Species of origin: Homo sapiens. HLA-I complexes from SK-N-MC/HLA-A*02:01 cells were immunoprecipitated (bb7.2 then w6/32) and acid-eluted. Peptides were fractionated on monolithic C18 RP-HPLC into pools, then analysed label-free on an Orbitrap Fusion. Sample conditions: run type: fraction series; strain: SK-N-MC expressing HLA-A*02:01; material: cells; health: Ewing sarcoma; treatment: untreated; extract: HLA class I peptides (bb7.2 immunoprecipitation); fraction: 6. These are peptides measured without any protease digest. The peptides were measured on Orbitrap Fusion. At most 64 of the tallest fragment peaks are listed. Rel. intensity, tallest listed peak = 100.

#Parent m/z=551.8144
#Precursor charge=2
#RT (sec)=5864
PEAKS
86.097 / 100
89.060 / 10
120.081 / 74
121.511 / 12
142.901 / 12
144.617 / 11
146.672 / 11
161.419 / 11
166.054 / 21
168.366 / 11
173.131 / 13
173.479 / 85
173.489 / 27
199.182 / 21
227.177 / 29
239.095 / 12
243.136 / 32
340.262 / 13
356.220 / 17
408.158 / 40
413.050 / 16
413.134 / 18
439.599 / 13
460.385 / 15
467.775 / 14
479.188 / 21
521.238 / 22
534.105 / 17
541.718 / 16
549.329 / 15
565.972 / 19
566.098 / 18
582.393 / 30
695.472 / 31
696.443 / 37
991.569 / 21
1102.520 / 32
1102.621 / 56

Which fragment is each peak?
166.054 [y1]; 408.158 [y3]; 521.238 [y4]; 227.177 [b2]; 340.262 [b3]; 582.393 [b5]; 695.472 [b6]; 199.182 [a2]; 1102.621 [parent]; 356.220 [internal LLE]; 86.097 [imm. L/I]

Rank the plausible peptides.
- ILLELLNQM(ox) [confident]

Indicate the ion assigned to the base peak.
Peak at m/z 86.097, assigned imm. L/I: the immonium ion of leucine or isoleucine.

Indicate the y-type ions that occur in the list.
y1, y3 and y4.

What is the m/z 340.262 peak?
Peak at m/z 340.262, assigned b3: the first 3 residues (ILL), charge 1+.